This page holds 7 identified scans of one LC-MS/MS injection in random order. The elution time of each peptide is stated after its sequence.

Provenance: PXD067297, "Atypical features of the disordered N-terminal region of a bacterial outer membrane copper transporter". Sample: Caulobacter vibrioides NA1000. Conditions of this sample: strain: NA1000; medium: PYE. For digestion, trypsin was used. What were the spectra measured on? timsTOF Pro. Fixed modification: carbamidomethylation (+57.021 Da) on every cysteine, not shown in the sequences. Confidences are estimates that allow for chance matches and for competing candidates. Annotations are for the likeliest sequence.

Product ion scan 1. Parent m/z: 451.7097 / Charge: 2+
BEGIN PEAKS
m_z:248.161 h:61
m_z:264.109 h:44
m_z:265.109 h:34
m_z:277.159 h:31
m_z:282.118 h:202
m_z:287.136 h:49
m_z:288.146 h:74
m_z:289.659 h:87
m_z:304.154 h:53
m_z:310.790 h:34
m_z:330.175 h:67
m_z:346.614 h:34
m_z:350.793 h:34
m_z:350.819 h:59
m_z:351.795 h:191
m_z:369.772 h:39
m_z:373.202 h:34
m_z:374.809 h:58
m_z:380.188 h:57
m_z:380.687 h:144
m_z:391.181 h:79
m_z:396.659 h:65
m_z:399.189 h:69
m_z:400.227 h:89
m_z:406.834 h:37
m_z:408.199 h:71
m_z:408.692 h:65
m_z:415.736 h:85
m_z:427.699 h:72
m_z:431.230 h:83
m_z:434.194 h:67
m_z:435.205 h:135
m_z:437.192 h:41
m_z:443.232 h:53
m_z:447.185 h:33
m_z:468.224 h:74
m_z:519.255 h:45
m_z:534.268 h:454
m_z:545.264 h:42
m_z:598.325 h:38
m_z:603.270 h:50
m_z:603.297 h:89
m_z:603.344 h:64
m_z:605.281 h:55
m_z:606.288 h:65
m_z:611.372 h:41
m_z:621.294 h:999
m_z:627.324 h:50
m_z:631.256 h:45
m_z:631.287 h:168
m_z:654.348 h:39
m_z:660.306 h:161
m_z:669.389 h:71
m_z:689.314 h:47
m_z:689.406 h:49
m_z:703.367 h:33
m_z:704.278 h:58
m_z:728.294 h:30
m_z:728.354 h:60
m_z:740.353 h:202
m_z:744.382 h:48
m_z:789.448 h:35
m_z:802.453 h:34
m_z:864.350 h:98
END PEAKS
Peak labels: y(2) = 304.154, y(3) = 435.205, y(4) = 534.268, y(5) = 621.294, y(7)++ = 408.199, b(3) = 282.118, b(5) = 468.224, b(7) = 728.294, y(2)-NH3 = 287.136, y(5)-H2O = 603.297, y(6)-H2O = 740.353, y(7)-H2O++ = 399.189, b(3)-H2O = 264.109, int SVME = 447.185
Proposed sequence: SGHSVMER
P(correct): 95%
RT (min): 12.9

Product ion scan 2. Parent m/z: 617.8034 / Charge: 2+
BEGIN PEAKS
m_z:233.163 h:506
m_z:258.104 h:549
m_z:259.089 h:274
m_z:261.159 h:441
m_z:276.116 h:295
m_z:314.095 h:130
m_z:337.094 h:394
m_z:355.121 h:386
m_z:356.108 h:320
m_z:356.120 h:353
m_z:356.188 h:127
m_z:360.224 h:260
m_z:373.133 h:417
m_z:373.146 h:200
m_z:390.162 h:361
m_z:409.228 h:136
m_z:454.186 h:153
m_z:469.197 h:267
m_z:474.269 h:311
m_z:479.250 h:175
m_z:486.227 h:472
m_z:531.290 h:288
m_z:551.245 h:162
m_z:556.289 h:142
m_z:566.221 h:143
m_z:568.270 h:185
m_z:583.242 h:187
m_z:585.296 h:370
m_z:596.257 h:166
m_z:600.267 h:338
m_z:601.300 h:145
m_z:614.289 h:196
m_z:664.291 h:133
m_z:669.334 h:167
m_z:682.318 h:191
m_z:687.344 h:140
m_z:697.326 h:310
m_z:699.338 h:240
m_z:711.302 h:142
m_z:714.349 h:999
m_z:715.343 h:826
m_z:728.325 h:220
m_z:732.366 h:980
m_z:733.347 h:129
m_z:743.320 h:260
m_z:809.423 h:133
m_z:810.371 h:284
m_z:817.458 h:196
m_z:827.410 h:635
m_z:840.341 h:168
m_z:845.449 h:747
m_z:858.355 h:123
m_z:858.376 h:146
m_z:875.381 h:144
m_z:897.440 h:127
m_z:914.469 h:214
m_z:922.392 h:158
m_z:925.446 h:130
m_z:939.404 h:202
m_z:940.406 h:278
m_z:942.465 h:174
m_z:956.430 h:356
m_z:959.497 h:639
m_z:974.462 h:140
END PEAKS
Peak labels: y(2) = 276.116, y(3) = 390.162, y(8) = 875.381, y(9) = 974.462, b(2) = 261.159, b(3) = 360.224, b(4) = 474.269, b(5) = 531.290, b(7) = 732.366, b(8) = 845.449, b(9) = 959.497, y(2)-H2O = 258.104, y(2)-NH3 = 259.089, y(3)-NH3 = 373.133, y(5)-NH3 = 600.267, y(7)-H2O = 743.320, y(8)-NH3 = 858.355, y(9)-H2O = 956.430, b(6)-NH3 = 601.300, b(7)-H2O = 714.349, b(7)-NH3 = 715.343, b(9)-NH3 = 942.465, a(2) = 233.163, a(8) = 817.458, int NGSN = 373.146
Proposed sequence: FIVNGSNINQE
P(correct): 99%
RT (min): 29.0

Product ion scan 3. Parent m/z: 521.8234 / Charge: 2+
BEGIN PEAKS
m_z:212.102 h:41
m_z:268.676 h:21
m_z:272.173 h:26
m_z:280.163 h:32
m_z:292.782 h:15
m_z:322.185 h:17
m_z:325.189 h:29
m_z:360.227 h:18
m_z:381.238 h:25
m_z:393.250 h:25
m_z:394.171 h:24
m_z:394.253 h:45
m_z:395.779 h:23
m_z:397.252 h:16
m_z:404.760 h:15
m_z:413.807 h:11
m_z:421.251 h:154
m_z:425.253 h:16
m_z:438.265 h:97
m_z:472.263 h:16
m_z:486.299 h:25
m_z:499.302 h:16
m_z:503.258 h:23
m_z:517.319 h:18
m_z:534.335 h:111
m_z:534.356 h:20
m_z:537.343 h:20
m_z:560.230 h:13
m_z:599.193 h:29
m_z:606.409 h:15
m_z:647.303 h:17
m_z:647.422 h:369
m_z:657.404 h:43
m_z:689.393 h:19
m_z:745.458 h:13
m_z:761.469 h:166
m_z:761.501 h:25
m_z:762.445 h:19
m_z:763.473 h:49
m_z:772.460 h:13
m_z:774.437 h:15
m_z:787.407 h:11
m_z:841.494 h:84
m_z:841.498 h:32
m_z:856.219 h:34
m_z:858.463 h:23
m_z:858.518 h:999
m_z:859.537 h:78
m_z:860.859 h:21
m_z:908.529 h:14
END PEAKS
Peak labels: y(2) = 322.185, y(3) = 421.251, y(4) = 534.335, y(5) = 647.422, y(6) = 761.469, y(6)++ = 381.238, y(7) = 858.518, y(8)++ = 486.299, y(4)-NH3 = 517.319, y(7)-NH3 = 841.494, int PN = 212.102, int LVF = 360.227
Proposed sequence: AIPNLLVFR
P(correct): 99%
RT (min): 51.4

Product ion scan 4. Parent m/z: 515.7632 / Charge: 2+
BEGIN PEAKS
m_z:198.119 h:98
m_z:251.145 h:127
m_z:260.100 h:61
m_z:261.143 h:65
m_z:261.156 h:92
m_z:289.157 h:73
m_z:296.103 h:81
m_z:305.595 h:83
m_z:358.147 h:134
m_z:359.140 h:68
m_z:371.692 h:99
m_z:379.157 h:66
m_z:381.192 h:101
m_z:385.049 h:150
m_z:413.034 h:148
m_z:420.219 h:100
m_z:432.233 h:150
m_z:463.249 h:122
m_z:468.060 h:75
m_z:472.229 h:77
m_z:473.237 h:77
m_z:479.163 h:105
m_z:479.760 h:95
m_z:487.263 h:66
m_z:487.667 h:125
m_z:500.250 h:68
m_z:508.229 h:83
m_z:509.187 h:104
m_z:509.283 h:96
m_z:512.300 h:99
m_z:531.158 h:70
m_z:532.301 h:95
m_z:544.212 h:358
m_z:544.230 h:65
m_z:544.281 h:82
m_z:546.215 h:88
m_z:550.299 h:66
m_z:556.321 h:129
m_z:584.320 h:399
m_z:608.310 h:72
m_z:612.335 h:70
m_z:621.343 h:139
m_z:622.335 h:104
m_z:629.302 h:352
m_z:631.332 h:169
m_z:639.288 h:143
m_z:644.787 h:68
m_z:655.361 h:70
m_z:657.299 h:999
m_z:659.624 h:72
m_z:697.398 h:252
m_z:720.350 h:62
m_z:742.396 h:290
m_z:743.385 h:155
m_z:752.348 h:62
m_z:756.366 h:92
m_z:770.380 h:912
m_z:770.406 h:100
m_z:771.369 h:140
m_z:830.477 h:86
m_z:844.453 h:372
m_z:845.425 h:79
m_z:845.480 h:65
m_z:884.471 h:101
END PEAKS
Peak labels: y(2) = 261.143, y(7) = 844.453, b(5) = 544.212, b(6) = 657.299, b(7) = 770.380, b(6)-H2O = 639.288, a(6) = 629.302, int GYH = 358.147
Proposed sequence: DAGYHLLIE
P(correct): 95%
RT (min): 38.7

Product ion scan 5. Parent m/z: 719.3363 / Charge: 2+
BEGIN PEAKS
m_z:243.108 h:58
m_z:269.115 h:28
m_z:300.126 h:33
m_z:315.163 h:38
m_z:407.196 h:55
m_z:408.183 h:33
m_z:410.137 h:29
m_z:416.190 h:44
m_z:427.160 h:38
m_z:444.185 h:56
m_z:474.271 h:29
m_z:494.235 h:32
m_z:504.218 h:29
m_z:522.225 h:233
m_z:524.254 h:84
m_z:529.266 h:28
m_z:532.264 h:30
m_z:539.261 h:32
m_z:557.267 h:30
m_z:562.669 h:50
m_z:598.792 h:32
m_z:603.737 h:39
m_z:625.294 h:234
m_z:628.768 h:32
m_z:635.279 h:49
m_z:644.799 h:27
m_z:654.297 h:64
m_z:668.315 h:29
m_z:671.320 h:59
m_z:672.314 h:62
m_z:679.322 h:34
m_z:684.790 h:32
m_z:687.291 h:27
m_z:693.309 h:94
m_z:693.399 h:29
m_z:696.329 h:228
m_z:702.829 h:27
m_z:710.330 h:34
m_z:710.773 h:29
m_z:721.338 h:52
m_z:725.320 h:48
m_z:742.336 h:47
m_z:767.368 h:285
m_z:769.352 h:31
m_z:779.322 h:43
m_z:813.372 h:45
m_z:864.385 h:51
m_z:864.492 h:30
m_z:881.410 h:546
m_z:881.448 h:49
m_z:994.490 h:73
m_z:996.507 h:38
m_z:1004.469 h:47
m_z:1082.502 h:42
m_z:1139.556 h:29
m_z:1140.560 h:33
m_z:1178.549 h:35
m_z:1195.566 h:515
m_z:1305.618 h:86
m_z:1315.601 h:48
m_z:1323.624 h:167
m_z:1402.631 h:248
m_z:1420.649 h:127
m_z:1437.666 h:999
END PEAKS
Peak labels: y(5) = 625.294, y(6) = 696.329, y(7) = 767.368, y(8) = 881.410, y(9) = 994.490, y(12) = 1195.566, y(13) = 1323.624, b(2) = 243.108, b(3) = 300.126, b(5) = 444.185, b(6) = 557.267, b(8) = 742.336, b(9) = 813.372, y(8)-NH3 = 864.385, y(10)-H2O++ = 532.264, y(12)-NH3 = 1178.549, y(13)-H2O = 1305.618, b(5)-NH3 = 427.160, b(6)-H2O = 539.261, b(8)-NH3 = 725.320, a(5) = 416.190, precursor-H2O++ = 710.330, precursor = 1437.666, int SIN = 315.163
Proposed sequence: NQGGSINAATGYER
P(correct): 99%
RT (min): 19.3

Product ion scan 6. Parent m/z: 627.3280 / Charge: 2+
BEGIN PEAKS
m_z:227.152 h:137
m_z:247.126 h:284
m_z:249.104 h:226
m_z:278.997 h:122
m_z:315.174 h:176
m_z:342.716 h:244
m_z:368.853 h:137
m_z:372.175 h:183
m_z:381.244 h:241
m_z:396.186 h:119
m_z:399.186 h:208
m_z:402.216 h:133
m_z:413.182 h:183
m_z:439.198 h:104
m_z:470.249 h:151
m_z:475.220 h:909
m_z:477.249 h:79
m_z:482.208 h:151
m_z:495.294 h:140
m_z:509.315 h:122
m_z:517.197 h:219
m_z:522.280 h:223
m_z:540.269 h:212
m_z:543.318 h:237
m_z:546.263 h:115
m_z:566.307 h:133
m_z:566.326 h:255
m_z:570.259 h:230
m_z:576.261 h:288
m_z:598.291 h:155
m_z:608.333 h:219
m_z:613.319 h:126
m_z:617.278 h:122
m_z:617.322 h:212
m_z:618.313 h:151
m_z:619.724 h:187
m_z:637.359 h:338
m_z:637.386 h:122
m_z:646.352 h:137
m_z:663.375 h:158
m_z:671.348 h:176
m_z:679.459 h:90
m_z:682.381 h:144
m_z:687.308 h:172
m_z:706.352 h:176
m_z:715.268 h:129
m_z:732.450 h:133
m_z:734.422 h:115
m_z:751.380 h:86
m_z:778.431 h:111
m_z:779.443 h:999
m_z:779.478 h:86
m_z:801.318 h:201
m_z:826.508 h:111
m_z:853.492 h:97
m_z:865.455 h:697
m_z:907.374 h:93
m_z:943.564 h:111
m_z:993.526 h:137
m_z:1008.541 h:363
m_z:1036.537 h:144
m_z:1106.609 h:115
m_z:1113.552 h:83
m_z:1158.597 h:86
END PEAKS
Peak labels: y(2) = 247.126, y(4) = 475.220, y(5) = 546.263, b(6) = 509.315, b(7) = 637.359, b(9) = 779.443, b(12) = 1106.609, int PGVIQ = 495.294
Proposed sequence: AAPGVIQAAPMVE
P(correct): 99%
RT (min): 37.0

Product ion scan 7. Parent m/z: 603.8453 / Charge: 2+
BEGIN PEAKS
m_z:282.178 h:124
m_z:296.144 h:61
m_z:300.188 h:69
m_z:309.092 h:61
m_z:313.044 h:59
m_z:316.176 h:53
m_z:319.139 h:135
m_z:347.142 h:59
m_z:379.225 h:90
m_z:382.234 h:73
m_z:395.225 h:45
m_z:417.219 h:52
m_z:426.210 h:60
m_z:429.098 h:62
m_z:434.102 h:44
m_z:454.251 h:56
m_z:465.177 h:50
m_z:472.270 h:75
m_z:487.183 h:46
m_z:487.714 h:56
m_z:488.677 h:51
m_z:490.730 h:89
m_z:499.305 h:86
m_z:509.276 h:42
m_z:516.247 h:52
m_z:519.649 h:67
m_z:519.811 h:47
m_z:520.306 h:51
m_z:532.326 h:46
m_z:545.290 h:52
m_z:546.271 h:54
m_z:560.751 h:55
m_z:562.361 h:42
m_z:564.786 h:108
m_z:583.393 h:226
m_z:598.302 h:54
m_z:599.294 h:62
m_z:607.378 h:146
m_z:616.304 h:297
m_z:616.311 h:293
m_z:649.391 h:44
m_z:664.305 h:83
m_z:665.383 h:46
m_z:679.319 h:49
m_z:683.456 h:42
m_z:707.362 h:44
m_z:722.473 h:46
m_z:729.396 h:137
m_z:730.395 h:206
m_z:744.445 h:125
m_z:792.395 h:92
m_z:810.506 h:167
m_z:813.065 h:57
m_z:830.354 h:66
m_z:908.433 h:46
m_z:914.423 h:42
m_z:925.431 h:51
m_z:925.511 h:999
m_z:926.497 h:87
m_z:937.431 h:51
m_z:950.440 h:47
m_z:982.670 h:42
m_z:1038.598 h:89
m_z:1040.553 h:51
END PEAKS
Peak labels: y(2) = 319.139, y(5) = 616.311, y(6) = 729.396, y(8) = 925.511, y(9) = 1038.598, y(9)++ = 519.811, b(3) = 282.178, y(5)-H2O = 598.302, y(8)-H2O++ = 454.251, int PVLPTV = 607.378
Proposed sequence: APIPVLPTVHY
P(correct): 99%
RT (min): 45.2